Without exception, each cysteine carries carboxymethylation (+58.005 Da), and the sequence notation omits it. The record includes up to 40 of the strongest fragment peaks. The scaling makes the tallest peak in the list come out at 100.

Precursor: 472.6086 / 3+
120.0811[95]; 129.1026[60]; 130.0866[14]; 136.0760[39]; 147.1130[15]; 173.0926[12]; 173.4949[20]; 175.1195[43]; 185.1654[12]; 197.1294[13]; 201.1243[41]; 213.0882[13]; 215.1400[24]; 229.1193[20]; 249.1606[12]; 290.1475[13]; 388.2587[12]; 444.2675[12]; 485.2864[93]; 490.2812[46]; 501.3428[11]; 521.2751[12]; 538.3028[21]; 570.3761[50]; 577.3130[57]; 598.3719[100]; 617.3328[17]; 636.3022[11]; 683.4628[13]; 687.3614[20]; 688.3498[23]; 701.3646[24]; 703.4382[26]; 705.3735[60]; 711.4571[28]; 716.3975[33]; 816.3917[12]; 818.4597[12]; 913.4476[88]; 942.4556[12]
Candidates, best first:
- RVTQILQSPAFR	confident, 99%
PTMs: none
Monoisotopic mass: 1414.8045 Da
Error: -0.4 ppm
Share of listed intensity explained: 55%
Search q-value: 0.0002
Protein match: Gamma-adducin (ADD3, Q9UEY8)
Location: 57-68
Species: Homo sapiens
Marked peaks: 120.0811: b2-NH3++ | 175.1195: y1+ | 201.1243: internal-VT | 485.2864: b4+ | 490.2812: y4+ | 570.3761: a5+ | 577.3130: y5+ | 598.3719: b5+ | 683.4628: a6+ | 687.3614: y6-H2O+ | 688.3498: y6-NH3+ | 705.3735: y6+ | 711.4571: b6+ | 818.4597: y7+
Further peaks fit a co-eluting peptide: FDDKPDYSYLR (3+), giving 538.3028: y4+ | 701.3646: y5+ | 816.3917: y6+ | 913.4476: y7+

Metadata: Sample: Homo sapiens. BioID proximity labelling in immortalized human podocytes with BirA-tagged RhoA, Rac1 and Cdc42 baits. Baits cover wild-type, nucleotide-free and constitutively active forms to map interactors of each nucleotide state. Sample conditions: material: immortalized podocytes, streptavidin pulldown; treatment: BioID bait Rac1; genotype: wild type. Digestion enzyme: trypsin. MS instrument: Orbitrap Fusion.